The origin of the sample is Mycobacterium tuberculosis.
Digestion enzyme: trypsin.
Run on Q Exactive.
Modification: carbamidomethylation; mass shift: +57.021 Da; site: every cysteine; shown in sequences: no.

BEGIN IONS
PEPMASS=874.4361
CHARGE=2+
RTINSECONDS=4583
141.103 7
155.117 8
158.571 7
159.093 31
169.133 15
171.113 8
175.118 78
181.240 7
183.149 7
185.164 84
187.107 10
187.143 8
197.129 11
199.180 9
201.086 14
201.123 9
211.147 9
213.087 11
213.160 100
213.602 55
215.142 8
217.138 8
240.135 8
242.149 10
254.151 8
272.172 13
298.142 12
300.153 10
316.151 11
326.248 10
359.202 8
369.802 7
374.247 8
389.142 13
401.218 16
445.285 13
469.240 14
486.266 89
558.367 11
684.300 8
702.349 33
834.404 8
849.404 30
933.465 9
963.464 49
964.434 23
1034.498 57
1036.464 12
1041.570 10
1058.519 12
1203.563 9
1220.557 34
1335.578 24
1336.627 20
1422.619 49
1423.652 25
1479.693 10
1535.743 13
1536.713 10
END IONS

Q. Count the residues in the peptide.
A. Its length is 15 residues.

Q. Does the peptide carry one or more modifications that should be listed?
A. No, nothing to report.

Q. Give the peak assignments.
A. y_1 +R (175.12), y_4 +PVD (486.27), y_6 +SE (702.35), y_7 +F (849.40), y_8 +N (963.46), y_9 +A (1034.50), y_10 +W (1220.56), y_11 +D (1335.58), y_12 +S (1422.62), b_2 +VL (213.16), b_3 +L (326.25), y_4-NH3 (469.24), y_10-NH3 (1203.56), a_2 (185.16), int(PV-CO) (169.13), int(PV) (197.13), int(LS) (201.12), int(LSD) (316.15), int(SDW) (389.14), imm. W (159.09)

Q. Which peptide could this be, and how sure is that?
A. VLLSDWANFSEPVDR (99%)

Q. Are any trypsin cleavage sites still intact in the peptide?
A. Missed sites: 0.

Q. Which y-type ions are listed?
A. y1, y4, y6, y7, y8, y9, y10, y11 and y12.

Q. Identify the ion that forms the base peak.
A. m/z 213.160 = b_2; the first 2 residues (VL), charge 1+.

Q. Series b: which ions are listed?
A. b2 and b3.